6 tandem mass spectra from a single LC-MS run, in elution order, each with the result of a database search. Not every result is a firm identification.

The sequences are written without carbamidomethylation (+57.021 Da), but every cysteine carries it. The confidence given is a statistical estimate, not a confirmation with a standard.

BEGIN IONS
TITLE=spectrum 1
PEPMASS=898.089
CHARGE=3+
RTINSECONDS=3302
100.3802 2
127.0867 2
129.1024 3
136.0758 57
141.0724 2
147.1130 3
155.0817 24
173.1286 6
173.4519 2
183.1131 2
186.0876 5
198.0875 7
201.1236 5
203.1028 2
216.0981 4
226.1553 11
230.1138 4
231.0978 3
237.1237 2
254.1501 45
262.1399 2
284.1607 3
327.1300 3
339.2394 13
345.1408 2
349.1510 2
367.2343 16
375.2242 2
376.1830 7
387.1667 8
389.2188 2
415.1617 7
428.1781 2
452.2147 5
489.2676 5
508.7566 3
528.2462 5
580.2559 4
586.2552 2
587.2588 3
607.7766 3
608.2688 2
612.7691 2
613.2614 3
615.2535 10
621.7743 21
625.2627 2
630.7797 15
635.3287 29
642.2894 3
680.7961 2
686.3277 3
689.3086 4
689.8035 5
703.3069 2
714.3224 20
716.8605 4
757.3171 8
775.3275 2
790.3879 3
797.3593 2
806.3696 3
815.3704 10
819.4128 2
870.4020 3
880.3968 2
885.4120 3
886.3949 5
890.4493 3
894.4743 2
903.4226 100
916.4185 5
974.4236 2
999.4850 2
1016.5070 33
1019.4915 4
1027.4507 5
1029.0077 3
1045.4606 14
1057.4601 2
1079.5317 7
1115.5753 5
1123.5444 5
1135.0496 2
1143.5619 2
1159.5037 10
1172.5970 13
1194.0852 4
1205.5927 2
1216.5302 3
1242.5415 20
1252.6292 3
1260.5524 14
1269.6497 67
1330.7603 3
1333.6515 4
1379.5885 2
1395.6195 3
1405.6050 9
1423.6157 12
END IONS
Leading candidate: ANYEHVTTENTYPGVLPN(-17.03)GYLNDK 70%
Ion assignments:
147.1130 y1
262.1399 y2
376.1830 y3
489.2676 y4
806.3696 y7
903.4226 y8
452.2147 y8²⁺
1016.5070 y9
508.7566 y9²⁺
1115.5753 y10
1172.5970 y11
1269.6497 y12
635.3287 y12²⁺
716.8605 y13²⁺
186.0876 b2
349.1510 b3
615.2535 b5
714.3224 b6
815.3704 b7
916.4185 b8
1045.4606 b9
1159.5037 b10
580.2559 b10²⁺
1260.5524 b11
630.7797 b11²⁺
1423.6157 b12
129.1024 y1-H2O
885.4120 y8-H2O
886.3949 y8-NH3
999.4850 y9-NH3
1252.6292 y12-NH3
797.3593 b7-H2O
1027.4507 b9-H2O
1242.5415 b11-H2O
621.7743 b11-H2O²⁺
1405.6050 b12-H2O
703.3069 b12-H2O²⁺
587.2588 a5
686.3277 a6
1395.6195 a12
127.0867 int PG-CO
155.0817 int PG
173.1286 int VT-CO
183.1131 int VT-H2O
198.0875 int NT-H2O
201.1236 int VT
203.1028 int TT
216.0981 int NT
231.0978 int TE
254.1501 int PGV
327.1300 int TEN-H2O
345.1408 int TEN
367.2343 int PGVL
415.1617 int PN(-17.03)GY
528.2462 int PN(-17.03)GYL
642.2894 int PN(-17.03)GYLN
136.0758 Y immonium

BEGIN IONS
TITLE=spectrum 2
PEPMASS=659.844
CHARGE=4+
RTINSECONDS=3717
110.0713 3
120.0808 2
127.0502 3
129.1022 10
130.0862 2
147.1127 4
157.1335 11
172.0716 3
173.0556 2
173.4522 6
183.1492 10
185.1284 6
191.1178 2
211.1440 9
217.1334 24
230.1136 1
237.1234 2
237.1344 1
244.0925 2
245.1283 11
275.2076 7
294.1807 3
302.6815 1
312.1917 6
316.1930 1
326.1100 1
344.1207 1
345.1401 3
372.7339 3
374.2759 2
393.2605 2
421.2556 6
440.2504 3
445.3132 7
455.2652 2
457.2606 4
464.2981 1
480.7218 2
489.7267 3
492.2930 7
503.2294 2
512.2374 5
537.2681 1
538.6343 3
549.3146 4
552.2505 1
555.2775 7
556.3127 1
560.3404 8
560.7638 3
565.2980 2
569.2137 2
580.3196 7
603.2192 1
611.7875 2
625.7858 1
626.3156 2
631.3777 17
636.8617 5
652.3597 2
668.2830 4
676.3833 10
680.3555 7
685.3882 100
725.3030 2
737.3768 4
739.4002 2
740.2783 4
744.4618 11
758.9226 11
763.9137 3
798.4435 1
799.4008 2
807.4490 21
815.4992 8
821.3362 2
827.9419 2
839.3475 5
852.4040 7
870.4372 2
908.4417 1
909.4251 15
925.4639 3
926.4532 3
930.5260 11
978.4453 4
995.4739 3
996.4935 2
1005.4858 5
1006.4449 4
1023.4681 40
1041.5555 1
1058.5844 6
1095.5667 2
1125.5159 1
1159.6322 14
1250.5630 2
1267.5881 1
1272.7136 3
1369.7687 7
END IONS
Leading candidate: AIVHAGMGN(+0.98)GNPFPLTQDALADAVKK 98%
Ion assignments:
147.1127 y1
275.2076 y2
374.2759 y3
445.3132 y4
560.3404 y5
631.3777 y6
316.1930 y6²⁺
744.4618 y7
372.7339 y7²⁺
815.4992 y8
930.5260 y9
1058.5844 y10
1159.6322 y11
580.3196 y11²⁺
1272.7136 y12
636.8617 y12²⁺
1369.7687 y13
685.3882 y13²⁺
457.2606 y13³⁺
758.9226 y14²⁺
807.4490 y15²⁺
538.6343 y15³⁺
185.1284 b2
421.2556 b4
492.2930 b5
549.3146 b6
680.3555 b7
737.3768 b8
852.4040 b9
909.4251 b10
1023.4681 b11
512.2374 b11²⁺
560.7638 b12²⁺
1267.5881 b13
129.1022 y1-H2O
130.0862 y1-NH3
1041.5555 y10-NH3
676.3833 y13-H2O²⁺
798.4435 y15-H2O²⁺
1006.4449 b11-NH3
503.2294 b11-H2O²⁺
552.2505 b12-NH3²⁺
1250.5630 b13-NH3
625.7858 b13-NH3²⁺
157.1335 a2
393.2605 a4
464.2981 a5
652.3597 a7
995.4739 a11
172.0716 int GN
173.0556 int GN(+0.98)
183.1492 int PL-CO
211.1440 int PL
217.1334 int PF-CO
230.1136 int TQ
237.1344 int VH
244.0925 int QD
245.1283 int PF
294.1807 int PLT-H2O
312.1917 int PLT
344.1207 int GN(+0.98)GN
345.1401 int TQD
440.2504 int PLTQ
455.2652 int PFPL
555.2775 int PLTQD
556.3127 int PFPLT
626.3156 int PLTQDA
110.0713 H immonium
120.0808 F immonium

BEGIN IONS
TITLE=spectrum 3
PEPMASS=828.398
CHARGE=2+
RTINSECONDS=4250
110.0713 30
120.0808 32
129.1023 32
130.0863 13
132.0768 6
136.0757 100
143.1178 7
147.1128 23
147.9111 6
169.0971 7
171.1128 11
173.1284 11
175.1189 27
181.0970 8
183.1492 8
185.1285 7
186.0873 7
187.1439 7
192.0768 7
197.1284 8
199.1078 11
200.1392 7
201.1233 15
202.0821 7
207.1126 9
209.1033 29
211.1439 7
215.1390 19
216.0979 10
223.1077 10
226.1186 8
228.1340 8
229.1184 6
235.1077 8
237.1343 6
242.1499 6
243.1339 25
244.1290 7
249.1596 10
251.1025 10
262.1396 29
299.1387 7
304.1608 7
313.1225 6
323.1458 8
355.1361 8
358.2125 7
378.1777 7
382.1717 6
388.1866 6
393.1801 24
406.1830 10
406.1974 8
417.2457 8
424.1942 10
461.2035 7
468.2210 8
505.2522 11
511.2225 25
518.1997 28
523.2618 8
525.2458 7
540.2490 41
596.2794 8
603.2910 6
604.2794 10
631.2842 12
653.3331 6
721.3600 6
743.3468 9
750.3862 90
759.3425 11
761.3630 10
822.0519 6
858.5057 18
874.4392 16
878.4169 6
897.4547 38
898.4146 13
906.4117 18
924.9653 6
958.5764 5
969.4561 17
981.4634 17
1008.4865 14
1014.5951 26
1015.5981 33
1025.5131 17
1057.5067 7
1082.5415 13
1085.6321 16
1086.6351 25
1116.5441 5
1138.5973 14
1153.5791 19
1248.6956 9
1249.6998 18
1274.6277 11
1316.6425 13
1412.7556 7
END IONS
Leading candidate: YSNH(+15.99)IQFPIFMDK 75%
Ion assignments:
147.1128 y1
262.1396 y2
393.1801 y3
540.2490 y4
653.3331 y5
750.3862 y6
897.4547 y7
1025.5131 y8
1138.5973 y9
251.1025 b2
518.1997 b4
631.2842 b5
759.3425 b6
906.4117 b7
1116.5441 b9
129.1023 y1-H2O
130.0863 y1-NH3
244.1290 y2-H2O
1008.4865 y8-NH3
1274.6277 y10-NH3
223.1077 a2
603.2910 a5
878.4169 a7
183.1492 int PI-CO
202.0821 int SN
211.1439 int PI
242.1499 int IQ
355.1361 int SNH(+15.99)
358.2125 int FPI
468.2210 int SNH(+15.99)I
604.2794 int PIFMD
110.0713 H immonium
120.0808 F immonium
136.0757 Y immonium

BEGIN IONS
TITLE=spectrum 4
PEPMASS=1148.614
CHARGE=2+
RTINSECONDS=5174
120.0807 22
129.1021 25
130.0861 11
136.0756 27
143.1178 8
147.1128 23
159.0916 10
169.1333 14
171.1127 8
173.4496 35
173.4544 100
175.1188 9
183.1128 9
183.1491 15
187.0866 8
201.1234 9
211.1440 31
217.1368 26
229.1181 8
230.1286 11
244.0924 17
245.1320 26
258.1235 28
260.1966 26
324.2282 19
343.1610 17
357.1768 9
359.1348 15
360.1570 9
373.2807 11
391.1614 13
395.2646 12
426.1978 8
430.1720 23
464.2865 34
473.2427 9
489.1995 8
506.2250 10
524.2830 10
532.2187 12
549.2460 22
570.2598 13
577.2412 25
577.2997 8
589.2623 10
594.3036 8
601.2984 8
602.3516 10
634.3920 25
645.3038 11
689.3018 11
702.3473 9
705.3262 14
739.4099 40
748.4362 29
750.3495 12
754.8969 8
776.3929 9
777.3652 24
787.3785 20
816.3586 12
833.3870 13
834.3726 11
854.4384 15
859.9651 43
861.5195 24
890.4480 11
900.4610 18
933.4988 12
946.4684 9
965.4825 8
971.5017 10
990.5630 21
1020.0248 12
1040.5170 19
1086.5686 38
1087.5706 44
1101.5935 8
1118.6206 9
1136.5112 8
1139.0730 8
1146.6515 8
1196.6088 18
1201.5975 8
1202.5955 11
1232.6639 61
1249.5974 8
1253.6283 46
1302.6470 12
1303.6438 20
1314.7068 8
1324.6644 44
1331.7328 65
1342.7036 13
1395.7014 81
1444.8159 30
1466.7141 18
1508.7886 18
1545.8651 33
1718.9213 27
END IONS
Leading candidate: LMLDNYTIVNQEINGLGFIK with an M+1 precursor 99%
Ion assignments:
147.1128 y1
260.1966 y2
464.2865 y4
634.3920 y6
748.4362 y7
861.5195 y8
990.5630 y9
1118.6206 y10
1232.6639 y11
1331.7328 y12
1444.8159 y13
1545.8651 y14
245.1320 b2
473.2427 b4
750.3495 b6
129.1021 y1-H2O
130.0861 y1-NH3
1101.5935 y10-NH3
1314.7068 y12-NH3
570.2598 b5-NH3
833.3870 b7-H2O
834.3726 b7-NH3
946.4684 b8-H2O
217.1368 a2
343.1610 int LDN
357.1768 int EIN
360.1570 int MLD
506.2250 int LDNY
120.0807 F immonium
136.0756 Y immonium

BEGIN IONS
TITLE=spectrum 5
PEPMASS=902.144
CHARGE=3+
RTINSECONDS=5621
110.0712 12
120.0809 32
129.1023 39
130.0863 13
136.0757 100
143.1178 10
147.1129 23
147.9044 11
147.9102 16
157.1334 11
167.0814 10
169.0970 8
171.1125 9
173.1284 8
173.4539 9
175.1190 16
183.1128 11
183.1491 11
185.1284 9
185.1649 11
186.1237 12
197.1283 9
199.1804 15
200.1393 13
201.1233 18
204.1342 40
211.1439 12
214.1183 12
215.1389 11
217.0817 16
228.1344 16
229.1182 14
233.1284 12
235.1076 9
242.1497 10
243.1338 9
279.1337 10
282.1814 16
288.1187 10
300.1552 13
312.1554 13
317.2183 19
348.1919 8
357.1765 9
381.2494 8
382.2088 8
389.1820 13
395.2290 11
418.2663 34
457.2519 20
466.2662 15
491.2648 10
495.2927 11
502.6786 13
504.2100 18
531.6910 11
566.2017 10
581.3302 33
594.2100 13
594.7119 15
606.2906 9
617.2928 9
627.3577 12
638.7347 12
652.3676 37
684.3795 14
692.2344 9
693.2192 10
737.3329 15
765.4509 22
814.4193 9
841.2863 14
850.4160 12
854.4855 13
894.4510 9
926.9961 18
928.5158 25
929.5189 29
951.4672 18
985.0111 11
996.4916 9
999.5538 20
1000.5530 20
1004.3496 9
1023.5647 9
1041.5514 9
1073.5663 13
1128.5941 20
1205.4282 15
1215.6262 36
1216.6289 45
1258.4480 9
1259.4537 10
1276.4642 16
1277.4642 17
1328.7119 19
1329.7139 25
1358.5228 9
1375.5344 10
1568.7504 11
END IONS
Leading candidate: VNPALVMNIALPYQDLTIMDACIK with an M+1 precursor 85%
Ion assignments:
147.1129 y1
491.2648 y4
606.2906 y5
737.3329 y6
850.4160 y7
951.4672 y8
214.1183 b2
382.2088 b4
495.2927 b5
1023.5647 b10
129.1023 y1-H2O
130.0863 y1-NH3
186.1237 a2
136.0757 Y immonium

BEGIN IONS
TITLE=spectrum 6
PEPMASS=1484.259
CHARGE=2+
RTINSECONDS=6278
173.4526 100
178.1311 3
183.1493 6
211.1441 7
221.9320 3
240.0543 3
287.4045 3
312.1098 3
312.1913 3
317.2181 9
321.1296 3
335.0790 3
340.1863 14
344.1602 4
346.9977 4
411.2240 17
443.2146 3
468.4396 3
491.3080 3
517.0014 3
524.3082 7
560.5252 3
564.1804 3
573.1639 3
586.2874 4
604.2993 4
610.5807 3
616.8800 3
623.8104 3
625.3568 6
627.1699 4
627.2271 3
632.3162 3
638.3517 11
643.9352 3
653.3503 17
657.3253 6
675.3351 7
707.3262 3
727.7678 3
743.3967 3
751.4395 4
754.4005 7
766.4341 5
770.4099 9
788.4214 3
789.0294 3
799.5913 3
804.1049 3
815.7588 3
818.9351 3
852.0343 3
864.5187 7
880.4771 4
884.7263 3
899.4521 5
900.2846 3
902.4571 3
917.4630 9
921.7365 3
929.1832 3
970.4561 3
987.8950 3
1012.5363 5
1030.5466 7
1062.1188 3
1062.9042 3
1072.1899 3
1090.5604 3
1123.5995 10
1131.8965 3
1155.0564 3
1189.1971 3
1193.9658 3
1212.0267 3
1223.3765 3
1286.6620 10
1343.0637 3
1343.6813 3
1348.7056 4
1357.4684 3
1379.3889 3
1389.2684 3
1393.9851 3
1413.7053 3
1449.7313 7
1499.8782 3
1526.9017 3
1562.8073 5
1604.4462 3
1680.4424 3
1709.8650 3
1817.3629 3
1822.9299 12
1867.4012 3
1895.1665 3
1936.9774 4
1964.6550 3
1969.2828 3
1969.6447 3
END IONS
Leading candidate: YTPIEALELNPYLYYGSDLLSAYGLK with an M+1 precursor 99%
Ion assignments:
317.2181 y3
638.3517 y6
751.4395 y7
864.5187 y8
1123.5995 y11
1286.6620 y12
1449.7313 y13
1562.8073 y14
1822.9299 y16
1936.9774 y17
604.2993 b5
675.3351 b6
788.4214 b7
917.4630 b8
1030.5466 b9
344.1602 b3-H2O
586.2874 b5-H2O
657.3253 b6-H2O
770.4099 b7-H2O
899.4521 b8-H2O
1012.5363 b9-H2O
312.1913 int TPI
340.1863 int PIE
411.2240 int PIEA
443.2146 int EALE
524.3082 int PIEAL
653.3503 int PIEALE

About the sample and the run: Organisms in this study: Sulfurospirillum multivorans and Sulfurospirillum cavolei NBRC 109482. Proteomics of Sulfurospirillum multivorans and Sulfurospirillum cavolei to study fermentative hydrogen production. Cells were grown on pyruvate alone (fermentation) or pyruvate with fumarate as electron acceptor (respiration), and their proteomes were compared to identify the hydrogenase and enzymes involved in fermentation. Recorded for this sample: material: cells; extract: crude extract, short SDS gel cleanup. Protease: trypsin. Acquisition details: instrument Orbitrap Fusion, fragmentation HCD.